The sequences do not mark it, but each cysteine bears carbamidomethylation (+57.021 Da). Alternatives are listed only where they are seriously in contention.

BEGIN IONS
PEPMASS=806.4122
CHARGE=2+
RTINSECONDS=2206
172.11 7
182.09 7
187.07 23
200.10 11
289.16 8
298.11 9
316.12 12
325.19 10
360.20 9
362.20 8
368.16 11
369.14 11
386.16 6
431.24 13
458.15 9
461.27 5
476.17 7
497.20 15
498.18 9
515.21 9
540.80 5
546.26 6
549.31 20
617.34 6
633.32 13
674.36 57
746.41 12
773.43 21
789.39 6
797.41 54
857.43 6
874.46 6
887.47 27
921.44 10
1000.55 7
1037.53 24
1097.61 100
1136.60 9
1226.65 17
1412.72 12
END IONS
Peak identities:
289.16  y3
360.20  y4
431.24  y5
617.34  y7
674.36  y8
773.43  y9
887.47  y10
1000.55  y11
1097.61  y12
549.31  y12^2
1226.65  y13
1412.72  y15
200.10  b2
386.16  b4
515.21  b5
540.80  y12-17^2
182.09  b2-18
368.16  b4-18
369.14  b4-17
497.20  b5-18
498.18  b5-17
921.44  b9-17
172.11  a2
797.41  precursor-18^2
187.07  int GE
298.11  int GEE-18
316.12  int GEE
325.19  int PLN
Interpretation: QAGEEPLNVGSVAAGGR - 0.99
Modified residues: none | Bond coverage: 11 of 16 | Protein: Histidine--tRNA ligase, mitochondrial (HARS2, P49590) | Species: Homo sapiens

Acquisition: This sample is of Homo sapiens origin. Fragmentation | HCD.